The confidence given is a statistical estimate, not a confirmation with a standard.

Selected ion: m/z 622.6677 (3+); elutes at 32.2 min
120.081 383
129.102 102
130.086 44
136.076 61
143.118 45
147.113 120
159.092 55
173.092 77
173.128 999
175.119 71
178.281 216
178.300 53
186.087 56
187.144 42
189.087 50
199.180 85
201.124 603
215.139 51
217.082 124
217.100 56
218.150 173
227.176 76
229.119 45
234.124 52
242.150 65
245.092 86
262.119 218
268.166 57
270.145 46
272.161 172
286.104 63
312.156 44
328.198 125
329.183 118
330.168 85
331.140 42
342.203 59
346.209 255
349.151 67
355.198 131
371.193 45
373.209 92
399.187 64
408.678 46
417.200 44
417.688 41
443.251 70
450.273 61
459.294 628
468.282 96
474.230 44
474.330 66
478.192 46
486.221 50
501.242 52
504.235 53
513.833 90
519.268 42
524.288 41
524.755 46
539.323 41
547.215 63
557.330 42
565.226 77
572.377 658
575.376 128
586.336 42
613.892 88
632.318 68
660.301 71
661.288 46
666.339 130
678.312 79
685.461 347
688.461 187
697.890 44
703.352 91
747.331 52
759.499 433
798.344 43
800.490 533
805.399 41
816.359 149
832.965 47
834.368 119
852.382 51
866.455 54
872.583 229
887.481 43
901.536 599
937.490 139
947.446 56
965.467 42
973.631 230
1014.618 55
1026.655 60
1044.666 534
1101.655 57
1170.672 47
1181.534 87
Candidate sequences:
  FNSESLSSLTDILIQAK (confidence 0.99)
Chemical formula: C82H136N20O29 | Precursor mass error: +1.6 ppm | Intensity explained: 54% | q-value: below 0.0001 | Protein: Steroid 17-alpha-hydroxylase/17,20 lyase (Cyp17a1, P27786) | Measured neutral mass: 1864.981 Da
Explained peaks:
572.377: y5
459.294: y4
201.124: y2-NH3
901.536: y8
800.490: y7
120.081: imm F
685.461: y6
346.209: y3
262.119: b2
218.150: y2
328.198: y3-H2O
217.082: internal SE
147.113: y1
834.368: b8-H2O
329.183: y3-NH3
129.102: y1-H2O
1181.534: b11
245.092: b2-NH3
199.180: internal IL-CO
330.168: internal ESL
678.312: b6
565.226: b5
227.176: internal IL
660.301: b6-H2O
443.251: internal LTDI
349.151: b3
242.150: internal IQ
547.215: b5-H2O
342.203: internal DIL
1101.655: y10
947.446: b9-H2O
1014.618: y9
747.331: b7-H2O
234.124: a2
852.382: b8
215.139: internal LT
189.087: internal SE-CO
1170.672: y11-H2O
478.192: b4
661.288: b6-NH3
229.119: internal DI
417.200: internal SESL
130.086: y1-NH3
312.156: internal ESL-H2O
187.144: internal LT-CO
331.140: b3-H2O
965.467: b9
586.336: y11-NH3^2
Probably mixed in: SIATLAITTLLK/2 at m/z 622.90, with b3 272.161, b4 373.209, y4 474.330, b6 557.330, y5 575.376, y6 688.461, y7 759.499, y8 872.583, y9 973.631, y10 1044.666

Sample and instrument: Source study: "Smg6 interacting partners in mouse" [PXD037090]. In terms of species, the sample is from Mus musculus. Conditions of this sample: material: chromatoid body from testis; genotype: Smg6 germ-cell conditional knockout (Ngn3-Cre); extract: DDX4 immunoprecipitation (chromatoid body isolation). enzyme=trypsin. MS2 spectra: HCD, acquired on LTQ Orbitrap Elite.